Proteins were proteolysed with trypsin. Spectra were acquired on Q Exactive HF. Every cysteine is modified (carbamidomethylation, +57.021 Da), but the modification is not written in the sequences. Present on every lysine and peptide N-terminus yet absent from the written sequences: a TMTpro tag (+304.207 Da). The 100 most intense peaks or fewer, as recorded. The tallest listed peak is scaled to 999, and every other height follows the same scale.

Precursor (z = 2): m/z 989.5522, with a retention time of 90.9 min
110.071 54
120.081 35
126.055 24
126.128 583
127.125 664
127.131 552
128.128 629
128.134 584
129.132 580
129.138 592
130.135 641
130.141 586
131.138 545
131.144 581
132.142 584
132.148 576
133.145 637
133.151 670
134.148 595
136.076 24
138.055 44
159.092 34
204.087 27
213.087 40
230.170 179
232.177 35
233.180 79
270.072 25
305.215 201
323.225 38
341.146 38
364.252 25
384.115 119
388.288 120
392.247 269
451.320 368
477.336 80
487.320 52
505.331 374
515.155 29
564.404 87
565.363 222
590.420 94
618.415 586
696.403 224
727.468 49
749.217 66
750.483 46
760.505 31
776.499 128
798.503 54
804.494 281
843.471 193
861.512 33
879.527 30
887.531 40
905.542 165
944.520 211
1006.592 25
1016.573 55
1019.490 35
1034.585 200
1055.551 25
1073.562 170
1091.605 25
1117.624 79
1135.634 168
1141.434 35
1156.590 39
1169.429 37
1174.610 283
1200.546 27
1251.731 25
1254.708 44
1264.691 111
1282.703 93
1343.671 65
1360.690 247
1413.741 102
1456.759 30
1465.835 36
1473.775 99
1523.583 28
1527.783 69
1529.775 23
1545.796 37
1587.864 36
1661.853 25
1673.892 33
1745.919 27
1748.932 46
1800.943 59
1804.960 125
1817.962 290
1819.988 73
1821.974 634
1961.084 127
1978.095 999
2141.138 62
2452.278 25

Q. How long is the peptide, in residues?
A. A total of 11 residues.

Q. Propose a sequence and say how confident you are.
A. {"SLLWTETFMNK": "99%"}

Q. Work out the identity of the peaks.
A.
120.081	imm. F
126.128	reporter
127.125	reporter
127.131	reporter
128.128	reporter
128.134	reporter
129.132	reporter
129.138	reporter
130.135	reporter
130.141	reporter
131.138	reporter
131.144	reporter
132.142	reporter
132.148	reporter
133.145	reporter
133.151	reporter
134.148	reporter
159.092	imm. W
305.215	tag ion
364.252	a1
392.247	b1
451.320	y1
477.336	a2
487.320	b2-H2O
505.331	b2
565.363	y2
590.420	a3
618.415	b3
696.403	y3
776.499	a4
804.494	b4
843.471	y4
887.531	b5-H2O
905.542	b5
944.520	y5
1006.592	a6
1016.573	b6-H2O
1034.585	b6
1055.551	y6-H2O
1073.562	y6
1117.624	b7-H2O
1135.634	b7
1156.590	y7-H2O
1174.610	y7
1254.708	a8
1264.691	b8-H2O
1282.703	b8
1343.671	y8-NH3
1360.690	y8
1413.741	b9
1456.759	y9-NH3
1473.775	y9
1527.783	b10
1978.095	precursor

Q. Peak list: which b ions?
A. b1, b2, b3, b4, b5, b6, b7, b8, b9 and b10.